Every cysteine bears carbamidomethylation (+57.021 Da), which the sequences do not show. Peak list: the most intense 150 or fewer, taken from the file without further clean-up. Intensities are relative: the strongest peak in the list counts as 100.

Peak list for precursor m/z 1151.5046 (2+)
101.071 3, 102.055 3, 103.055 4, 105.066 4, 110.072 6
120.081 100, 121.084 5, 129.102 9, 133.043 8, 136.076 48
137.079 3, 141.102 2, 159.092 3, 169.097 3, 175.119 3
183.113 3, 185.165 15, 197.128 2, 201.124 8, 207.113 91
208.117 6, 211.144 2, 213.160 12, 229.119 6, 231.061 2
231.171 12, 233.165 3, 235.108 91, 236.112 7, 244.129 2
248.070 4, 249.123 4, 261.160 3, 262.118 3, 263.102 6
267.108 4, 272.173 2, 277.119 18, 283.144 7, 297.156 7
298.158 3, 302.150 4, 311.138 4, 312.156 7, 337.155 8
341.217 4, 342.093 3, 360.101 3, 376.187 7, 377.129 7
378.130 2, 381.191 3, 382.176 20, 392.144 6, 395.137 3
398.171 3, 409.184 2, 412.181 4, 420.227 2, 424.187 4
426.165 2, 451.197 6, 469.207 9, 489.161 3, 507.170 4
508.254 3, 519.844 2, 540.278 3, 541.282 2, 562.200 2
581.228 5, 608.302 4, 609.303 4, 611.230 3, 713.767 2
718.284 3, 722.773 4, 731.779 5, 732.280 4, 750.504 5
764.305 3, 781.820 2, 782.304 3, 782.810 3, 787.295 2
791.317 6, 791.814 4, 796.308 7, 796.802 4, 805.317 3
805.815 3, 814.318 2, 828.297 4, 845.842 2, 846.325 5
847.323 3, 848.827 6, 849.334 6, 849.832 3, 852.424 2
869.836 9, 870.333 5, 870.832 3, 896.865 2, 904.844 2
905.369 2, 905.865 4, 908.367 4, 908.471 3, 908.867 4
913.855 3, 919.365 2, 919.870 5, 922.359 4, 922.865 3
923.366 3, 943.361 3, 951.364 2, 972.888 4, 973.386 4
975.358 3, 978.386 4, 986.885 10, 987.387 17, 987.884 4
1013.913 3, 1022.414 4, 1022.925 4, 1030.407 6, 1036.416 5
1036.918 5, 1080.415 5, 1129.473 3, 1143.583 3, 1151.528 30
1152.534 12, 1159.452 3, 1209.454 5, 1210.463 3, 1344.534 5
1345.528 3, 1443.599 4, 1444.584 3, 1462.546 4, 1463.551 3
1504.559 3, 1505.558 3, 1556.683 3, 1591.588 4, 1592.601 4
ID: AYFSCGGAEHEKEDDFEVLV, very strong, 99%
Modifications: only the fixed ones
Molecular formula: C101H144N24O36S
Theoretical neutral mass: 2300.9896 Da
Precursor error: +2.2 ppm
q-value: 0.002
Source protein: Uncharacterized protein (BOX15_Mlig020479g1, A0A267ETW0)
Protein positions: 139-158
Neutral mass: 2300.995 Da
Residues the ladder does not order: A1-Y2, C5-A8, K12-D14, L19-V20
Fragment annotation: 102.055 [imm E]; 110.072 [imm H]; 120.081 [imm F]; 121.084 [imm F 13C]; 133.043 [imm C(cam)]; 136.076 [imm Y]; 137.079 [imm Y 13C]; 201.124 [int. EV-CO]; 207.113 [a2]; 208.117 [a2 13C]; 213.160 [y2-H2O]; 229.119 [int. EV]; 231.061 [int. DD]; 231.171 [y2]; 235.108 [b2]; 236.112 [b2 13C]; 248.070 [int. SC]; 249.123 [int. FE-CO]; 263.102 [int. DF]; 267.108 [int. EH]; 277.119 [int. FE]; 283.144 [int. YF-CO]; 311.138 [int. YF]; 342.093 [int. EDD-H2O]; 360.101 [int. EDD]; 376.187 [int. FEV]; 377.129 [int. FSC-H2O]; 378.130 [int. DDF]; 382.176 [b3]; 392.144 [int. DFE]; 395.137 [int. FSC]; 398.171 [int. YFS]; 451.197 [b4-H2O]; 469.207 [b4]; 507.170 [int. EDDF]; 611.230 [b5-H2O]; 782.304 [b14-H2O++]; 782.810 [b14-NH3++]; 791.317 [b14++]; 791.814 [b14++ 13C]; 796.308 [b8-H2O]; 814.318 [b8]; 848.827 [b15++]; 849.334 [b15++ 13C]; 849.832 [b15++ 13C2]; 913.855 [b16-NH3++]; 922.359 [b16++]; 922.865 [b16++ 13C]; 923.366 [b16++ 13C2]; 943.361 [b9]; 978.386 [b17-NH3++]; 986.885 [b17++]; 987.387 [b17++ 13C]; 987.884 [b17++ 13C2]; 1036.416 [b18++]; 1036.918 [b18++ 13C]; 1080.415 [b10]; 1209.454 [b11]; 1210.463 [b11 13C]

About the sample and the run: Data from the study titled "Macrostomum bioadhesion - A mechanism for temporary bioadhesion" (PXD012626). Material from Macrostomum lignano was analysed. Sample details: strain: DV1. Proteolytic enzyme: trypsin. Precursors were fragmented using HCD; instrument: Q Exactive.